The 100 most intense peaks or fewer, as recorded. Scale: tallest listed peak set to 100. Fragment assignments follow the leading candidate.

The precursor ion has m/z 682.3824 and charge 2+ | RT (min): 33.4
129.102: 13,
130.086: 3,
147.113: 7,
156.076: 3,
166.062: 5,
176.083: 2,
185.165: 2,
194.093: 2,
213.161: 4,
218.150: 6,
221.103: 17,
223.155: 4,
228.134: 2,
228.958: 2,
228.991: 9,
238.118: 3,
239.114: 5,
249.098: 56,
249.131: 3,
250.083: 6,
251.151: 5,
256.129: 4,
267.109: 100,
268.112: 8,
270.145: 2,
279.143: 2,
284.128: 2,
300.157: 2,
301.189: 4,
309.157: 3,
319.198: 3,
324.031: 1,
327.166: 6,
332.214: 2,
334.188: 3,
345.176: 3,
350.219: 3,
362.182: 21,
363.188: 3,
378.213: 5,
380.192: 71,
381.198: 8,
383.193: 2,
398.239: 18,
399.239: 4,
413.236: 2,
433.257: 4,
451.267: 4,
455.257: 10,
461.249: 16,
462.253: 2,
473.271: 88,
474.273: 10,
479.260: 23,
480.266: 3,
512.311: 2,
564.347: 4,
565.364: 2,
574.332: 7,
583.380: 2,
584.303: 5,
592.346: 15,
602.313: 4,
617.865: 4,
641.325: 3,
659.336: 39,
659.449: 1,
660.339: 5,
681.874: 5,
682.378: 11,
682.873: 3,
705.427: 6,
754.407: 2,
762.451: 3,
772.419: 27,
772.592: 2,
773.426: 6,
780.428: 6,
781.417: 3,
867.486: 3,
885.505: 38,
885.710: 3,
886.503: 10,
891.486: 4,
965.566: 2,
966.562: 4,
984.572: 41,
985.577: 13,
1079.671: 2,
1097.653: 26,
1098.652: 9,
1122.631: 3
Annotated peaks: 267.109 b2 | 473.271 y5 | 380.192 b3 | 249.098 b2-H2O | 984.572 y10 | 659.336 y7 | 885.505 y9 | 772.419 y8 | 1097.653 y11 | 479.260 b4 | 362.182 b3-H2O | 461.249 b4-H2O | 592.346 b5 | 985.577 y10 M+1 | 129.102 y1-H2O | 682.378 parent++ | 474.273 y5 M+1 | 455.257 y5-H2O | 886.503 y9 M+1 | 1098.652 y11 M+1 | 268.112 b2 M+1 | 381.198 b3 M+1 | 574.332 b5-H2O | 147.113 y1 | 773.426 y8 M+1 | 705.427 b6 | 218.150 y2 | 327.166 PGTA internal | 239.114 a2 | 584.303 y6-H2O | 251.151 HI internal | 660.339 y7 M+1 | 223.155 HI-CO internal | 602.313 y6 | 617.865 y12++ | 564.347 a5 | 256.129 PGT internal | 451.267 a4 | 891.486 b8 | 301.189 y3-H2O | 966.562 y10-H2O | 213.161 IV internal | 641.325 y7-H2O | 319.198 y3 | 867.486 y9-H2O | 238.118 PGT-H2O internal | 130.086 y1-NH3 | 762.451 b7 | 363.188 b3-H2O M+1 | 480.266 b4 M+1 | 350.219 HIV internal | 754.407 y8-H2O | 462.253 b4-H2O M+1 | 185.165 IV-CO internal | 413.236 LIGE internal | 300.157 IGE internal
Potential peptides:
1. EHIVLIGEPGTAK [likely]
Neutral mass: 1362.750 Da

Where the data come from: Sample details: organism: Metallosphaera javensis and Candidatus Micrarchaeota ARM-1; material: whole cells; treatment: co-culture with symbiont ARM-1. Enzymatic digestion was performed using trypsin. Mass spectrometer Orbitrap Exploris 480, fragmentation HCD.